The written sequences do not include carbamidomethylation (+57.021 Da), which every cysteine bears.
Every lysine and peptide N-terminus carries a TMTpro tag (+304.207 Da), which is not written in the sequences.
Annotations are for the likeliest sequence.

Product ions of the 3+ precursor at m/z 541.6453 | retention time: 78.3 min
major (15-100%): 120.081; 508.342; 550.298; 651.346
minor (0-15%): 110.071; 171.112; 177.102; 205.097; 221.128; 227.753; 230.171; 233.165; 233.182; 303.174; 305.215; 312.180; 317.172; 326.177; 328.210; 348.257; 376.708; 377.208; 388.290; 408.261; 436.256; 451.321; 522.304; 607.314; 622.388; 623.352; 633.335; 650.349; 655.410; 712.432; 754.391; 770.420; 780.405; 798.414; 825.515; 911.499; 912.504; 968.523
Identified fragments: immonium F = 120.081, internal-LG = 171.112, internal-GF-CO = 177.102, internal-GF = 205.097, tag ion = 305.215, y3++ = 328.210, a1 = 408.261, b1 = 436.256, y1 = 451.321, y2 = 508.342, a2 = 522.304, b2 = 550.298, a3 = 623.352, b3-H2O = 633.335, b3 = 651.346, y3 = 655.410, y4 = 712.432, a4 = 770.420, b4-H2O = 780.405, b4 = 798.414, y5 = 825.515, b5 = 911.499, b6 = 968.523
Shortlist:
  MNTFLGFGK, 0.99
Mods: only the fixed ones
Share of listed intensity explained: 89%
Bonds covered: 8 of 8
Source protein: Ubiquitin carboxyl-terminal hydrolase 5 (USP5, P45974)
Organism: Homo sapiens
Observed mass: 1621.914 Da
Termini: one end was not made by the enzyme

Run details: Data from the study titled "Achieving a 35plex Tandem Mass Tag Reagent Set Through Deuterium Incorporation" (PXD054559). Organism(s): Homo sapiens. Conditions of this sample: material: cells. Proteins were cut into peptides with trypsin. The method of fragmentation was HCD.